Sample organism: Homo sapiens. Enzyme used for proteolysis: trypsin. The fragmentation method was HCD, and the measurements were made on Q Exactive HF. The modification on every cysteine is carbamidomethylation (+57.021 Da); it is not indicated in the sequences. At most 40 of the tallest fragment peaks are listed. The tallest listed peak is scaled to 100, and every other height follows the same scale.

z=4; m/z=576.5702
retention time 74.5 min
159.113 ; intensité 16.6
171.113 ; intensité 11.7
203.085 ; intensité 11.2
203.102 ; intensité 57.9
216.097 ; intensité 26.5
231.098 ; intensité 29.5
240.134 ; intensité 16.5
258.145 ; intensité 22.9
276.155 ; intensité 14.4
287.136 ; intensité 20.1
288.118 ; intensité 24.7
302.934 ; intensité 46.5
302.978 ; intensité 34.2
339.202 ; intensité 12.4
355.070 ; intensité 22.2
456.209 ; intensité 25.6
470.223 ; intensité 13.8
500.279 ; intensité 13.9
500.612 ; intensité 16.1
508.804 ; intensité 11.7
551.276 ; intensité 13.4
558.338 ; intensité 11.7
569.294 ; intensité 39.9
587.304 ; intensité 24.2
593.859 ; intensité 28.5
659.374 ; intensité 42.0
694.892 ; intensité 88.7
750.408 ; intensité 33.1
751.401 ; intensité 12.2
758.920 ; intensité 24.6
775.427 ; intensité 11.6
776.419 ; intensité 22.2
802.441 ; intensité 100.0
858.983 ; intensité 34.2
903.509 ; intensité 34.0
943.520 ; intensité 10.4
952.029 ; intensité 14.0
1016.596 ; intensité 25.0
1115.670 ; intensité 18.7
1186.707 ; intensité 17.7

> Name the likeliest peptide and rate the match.
TEGLSVLSQAMAVIKEKIEEK [confident, 99%]

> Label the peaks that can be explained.
171.113 -> int(GL), 203.085 -> int(AM), 203.102 -> y3^2, 216.097 -> int(SQ), 231.098 -> b2, 258.145 -> y2-H2O, 276.155 -> y2, 287.136 -> int(SQA), 288.118 -> b3, 470.223 -> b5-H2O, 500.279 -> y4-H2O, 508.804 -> y8^2, 558.338 -> y9^2, 569.294 -> b6-H2O, 587.304 -> b6, 593.859 -> y10^2, 659.374 -> y11^2, 694.892 -> y12^2, 750.408 -> y13-NH3^2, 758.920 -> y13^2, 775.427 -> y6, 802.441 -> y14^2, 858.983 -> y15^2, 903.509 -> y7, 943.520 -> y17-NH3^2, 952.029 -> y17^2, 1016.596 -> y8, 1115.670 -> y9, 1186.707 -> y10